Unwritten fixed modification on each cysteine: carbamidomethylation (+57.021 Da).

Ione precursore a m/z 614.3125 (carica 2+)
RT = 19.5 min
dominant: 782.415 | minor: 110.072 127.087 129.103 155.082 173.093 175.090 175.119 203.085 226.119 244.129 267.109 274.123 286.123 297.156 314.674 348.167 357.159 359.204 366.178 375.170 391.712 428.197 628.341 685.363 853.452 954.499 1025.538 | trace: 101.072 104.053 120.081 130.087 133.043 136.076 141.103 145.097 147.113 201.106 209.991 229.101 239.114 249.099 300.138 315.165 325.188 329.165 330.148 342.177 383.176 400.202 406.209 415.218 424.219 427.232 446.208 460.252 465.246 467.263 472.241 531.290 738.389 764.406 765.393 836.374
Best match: AMATAPGPATPSR
Certainty: 99%
Modifications: none | Matched intensity: 68% | Backbone bonds with an ion: 10 of 12 | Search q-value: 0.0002 | From protein: RING-type E3 ubiquitin transferase (LOC116286329, A0A6P8GWN3) | Precursor neutral mass: 1226.610 Da
Assigned peaks:
ion	m/z
imm. M	104.05
internal PG-CO	127.09
internal AT-CO	145.10
internal PG	155.08
internal AT	173.09
a2	175.09
y1	175.12
b2	203.09
internal APG	226.12
internal ATA	244.13
b3	274.12
y6++	314.67
y3-NH3	342.18
b4-H2O	357.16
y3	359.20
b4	375.17
y8++	391.71
internal PGPAT	424.22
y9++	427.23
b5-H2O	428.20
b5	446.21
y4	460.25
y5	531.29
y6	628.34
y7	685.36
y8-H2O	764.41
y8-NH3	765.39
y8	782.42
y9	853.45
y10	954.50
y11	1025.54

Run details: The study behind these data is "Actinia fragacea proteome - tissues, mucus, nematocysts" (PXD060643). The sample was prepared from Actinia fragacea. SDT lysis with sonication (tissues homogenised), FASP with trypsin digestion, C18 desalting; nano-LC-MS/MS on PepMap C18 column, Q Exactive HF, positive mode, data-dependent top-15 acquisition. Experimental condition: extract: SDT buffer protein extract, trypsin digest. Cleaved with trypsin. Spectra were acquired by HCD fragmentation; the instrument was Q Exactive HF.